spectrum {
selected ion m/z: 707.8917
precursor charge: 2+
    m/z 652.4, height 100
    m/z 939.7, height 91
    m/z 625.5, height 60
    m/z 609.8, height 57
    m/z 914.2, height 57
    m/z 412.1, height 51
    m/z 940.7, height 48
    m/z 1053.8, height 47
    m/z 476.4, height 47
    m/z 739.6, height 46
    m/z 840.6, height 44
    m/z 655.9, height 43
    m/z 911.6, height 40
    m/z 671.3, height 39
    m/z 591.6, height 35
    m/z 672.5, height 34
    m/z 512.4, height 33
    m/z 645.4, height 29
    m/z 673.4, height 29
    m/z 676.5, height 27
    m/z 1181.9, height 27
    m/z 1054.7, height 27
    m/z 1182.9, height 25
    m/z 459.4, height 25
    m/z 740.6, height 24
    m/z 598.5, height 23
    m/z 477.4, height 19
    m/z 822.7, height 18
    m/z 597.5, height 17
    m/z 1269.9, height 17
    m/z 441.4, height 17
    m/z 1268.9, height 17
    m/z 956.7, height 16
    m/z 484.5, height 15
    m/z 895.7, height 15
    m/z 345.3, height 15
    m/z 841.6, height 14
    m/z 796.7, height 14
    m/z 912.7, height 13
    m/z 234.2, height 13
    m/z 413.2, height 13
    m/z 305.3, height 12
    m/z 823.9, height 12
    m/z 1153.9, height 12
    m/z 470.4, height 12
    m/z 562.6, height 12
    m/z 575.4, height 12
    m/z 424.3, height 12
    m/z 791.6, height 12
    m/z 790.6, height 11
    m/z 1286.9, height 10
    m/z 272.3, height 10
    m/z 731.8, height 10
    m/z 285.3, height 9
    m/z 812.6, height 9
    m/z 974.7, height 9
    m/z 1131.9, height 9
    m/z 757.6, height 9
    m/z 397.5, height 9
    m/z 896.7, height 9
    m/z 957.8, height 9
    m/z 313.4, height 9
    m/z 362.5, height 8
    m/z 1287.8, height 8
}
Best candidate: (cam)-RVQALNTVNQSK
Certainty: weak
Measured neutral mass: 1413.769 Da
Ions assigned: b8 = 939.7, b5 = 625.5, b8 isotope = 940.7, b9 = 1053.8, y4 = 476.4, b6 = 739.6, b7 = 840.6, b10++ = 591.6, b4 = 512.4, y6 = 676.5, b10 = 1181.9, b9 isotope = 1054.7, y4-NH3 = 459.4, b6 isotope = 740.6, y4 isotope = 477.4, a5 = 597.5, b3 = 441.4, b11 = 1268.9, a4 = 484.5, y3-NH3 = 345.3, b7 isotope = 841.6, y2 = 234.2, b8++ = 470.4, y5 = 575.4, b3-NH3 = 424.3, y7 = 790.6, a2 = 285.3, a7 = 812.6, y9 = 974.7, b2 = 313.4, y3 = 362.5

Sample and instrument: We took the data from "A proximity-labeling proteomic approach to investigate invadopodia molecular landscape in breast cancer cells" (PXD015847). Taxonomy: Homo sapiens. Protein digestion was performed with trypsin. MS/MS acquired on LTQ Orbitrap Velos. Fragment tolerance: 0.5 m/z.